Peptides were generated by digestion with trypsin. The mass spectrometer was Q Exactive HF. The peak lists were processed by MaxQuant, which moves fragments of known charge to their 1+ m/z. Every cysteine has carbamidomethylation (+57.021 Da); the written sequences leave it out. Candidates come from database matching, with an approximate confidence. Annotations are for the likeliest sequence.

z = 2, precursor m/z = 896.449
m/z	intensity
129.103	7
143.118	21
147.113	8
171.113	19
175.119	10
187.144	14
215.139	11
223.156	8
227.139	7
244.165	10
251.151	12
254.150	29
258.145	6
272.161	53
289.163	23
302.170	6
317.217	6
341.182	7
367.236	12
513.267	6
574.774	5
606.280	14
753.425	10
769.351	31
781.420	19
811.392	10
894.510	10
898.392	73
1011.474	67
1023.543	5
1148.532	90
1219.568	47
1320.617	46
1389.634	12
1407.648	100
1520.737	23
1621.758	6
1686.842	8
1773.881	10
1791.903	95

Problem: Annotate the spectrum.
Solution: 175.119 y1+; 289.163 y2+; 606.280 y5+; 769.351 y6+; 898.392 y7+; 1011.474 y8+; 1148.532 y9+; 574.774 y9++; 1219.568 y10+; 1320.617 y11+; 1407.648 y12+; 1520.737 y13+; 1621.758 y14+; 811.392 y14++; 171.113 b2+; 272.161 b3+; 781.420 b8+; 894.510 b9+; 1023.543 b10+; 1389.634 y12-H2O+; 254.150 b3-H2O+; 367.236 b4-H2O+; 143.118 a2+; 244.165 a3+; 753.425 a8+; 187.144 int. IT-CO; 215.139 int. IT; 223.156 int. HI-CO; 251.151 int. HI; 302.170 int. TIS

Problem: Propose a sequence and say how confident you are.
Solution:
  GITISTAHIEYSTENR | secure, 99%

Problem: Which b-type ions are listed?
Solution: b2, b3, b8, b9 and b10.